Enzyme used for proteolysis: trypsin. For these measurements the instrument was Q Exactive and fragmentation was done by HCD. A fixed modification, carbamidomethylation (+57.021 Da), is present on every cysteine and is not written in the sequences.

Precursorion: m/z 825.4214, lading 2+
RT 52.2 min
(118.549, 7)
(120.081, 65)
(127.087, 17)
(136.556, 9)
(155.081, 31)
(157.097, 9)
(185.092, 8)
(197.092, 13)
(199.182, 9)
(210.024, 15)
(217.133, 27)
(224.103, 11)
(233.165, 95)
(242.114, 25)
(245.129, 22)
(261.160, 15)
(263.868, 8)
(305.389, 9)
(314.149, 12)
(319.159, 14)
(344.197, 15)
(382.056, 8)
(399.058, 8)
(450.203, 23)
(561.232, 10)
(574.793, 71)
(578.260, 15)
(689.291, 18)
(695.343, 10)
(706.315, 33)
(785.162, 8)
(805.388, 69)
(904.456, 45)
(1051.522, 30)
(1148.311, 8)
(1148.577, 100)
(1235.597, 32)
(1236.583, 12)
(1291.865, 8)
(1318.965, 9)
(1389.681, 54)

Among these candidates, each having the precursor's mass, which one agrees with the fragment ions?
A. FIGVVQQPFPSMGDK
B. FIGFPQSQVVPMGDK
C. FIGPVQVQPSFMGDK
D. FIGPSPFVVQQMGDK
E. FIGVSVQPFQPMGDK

Answer: D (FIGPSPFVVQQMGDK).

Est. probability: 99%
Assignments: F immonium = 120.081, internal GP-CO = 127.087, internal GP = 155.081, internal PS-CO = 157.097, internal PS = 185.092, internal PF-CO = 217.133, internal GPS-H2O = 224.103, a2 = 233.165, internal GPS = 242.114, internal PF = 245.129, b2 = 261.160, y3 = 319.159, internal PFV = 344.197, y4 = 450.203, y5-NH3 = 561.232, y10++ = 574.793, y5 = 578.260, y6-NH3 = 689.291, y13++ = 695.343, y6 = 706.315, y7 = 805.388, y8 = 904.456, y9 = 1051.522, y10 = 1148.577, y11 = 1235.597, y13 = 1389.681